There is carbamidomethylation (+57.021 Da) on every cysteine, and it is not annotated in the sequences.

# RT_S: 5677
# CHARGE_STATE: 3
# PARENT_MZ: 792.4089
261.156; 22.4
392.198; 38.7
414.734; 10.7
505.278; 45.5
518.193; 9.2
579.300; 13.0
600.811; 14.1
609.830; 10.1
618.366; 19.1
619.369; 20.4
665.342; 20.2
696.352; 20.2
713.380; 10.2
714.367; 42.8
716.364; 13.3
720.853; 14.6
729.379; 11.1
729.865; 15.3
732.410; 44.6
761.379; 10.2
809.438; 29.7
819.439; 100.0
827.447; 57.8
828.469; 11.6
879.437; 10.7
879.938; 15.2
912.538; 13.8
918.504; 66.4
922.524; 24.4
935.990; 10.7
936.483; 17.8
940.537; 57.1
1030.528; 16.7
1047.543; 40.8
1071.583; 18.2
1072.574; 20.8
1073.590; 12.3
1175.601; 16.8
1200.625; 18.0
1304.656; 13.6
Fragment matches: y2 = 261.16, y3 = 392.20, y4 = 505.28, y5 = 618.37, y6 = 732.41, y7 = 819.44, y8 = 918.50, y9 = 1047.54, y10 = 1175.60, y11 = 1304.66, b6 = 714.37, b7 = 827.45, b8 = 940.54, b9 = 1071.58, b10 = 1200.63, b10++ = 600.81, b15++ = 879.44, b16++ = 935.99, y9-NH3 = 1030.53, y10-H2O++ = 579.30, y16-H2O++ = 936.48, b6-H2O = 696.35, b7-H2O = 809.44, b8-H2O = 922.52, b12-NH3++ = 720.85, a8 = 912.54, internal MEQE = 518.19, b15++ 13C = 879.94
Best match: EKVEEVLLMEQEVSNLIMNK
Reliability: 0.99
Formula: C102H175N25O35S2; Precursor error: -3.2 ppm; Cleavages seen: 13 of 19; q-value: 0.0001; Neutral mass: 2374.205 Da

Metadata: Origin (species): Adineta vaga. Recorded for this sample: material: whole animal soluble protein extract. Peptides were generated by digestion with trypsin. For these measurements the instrument was timsTOF Pro.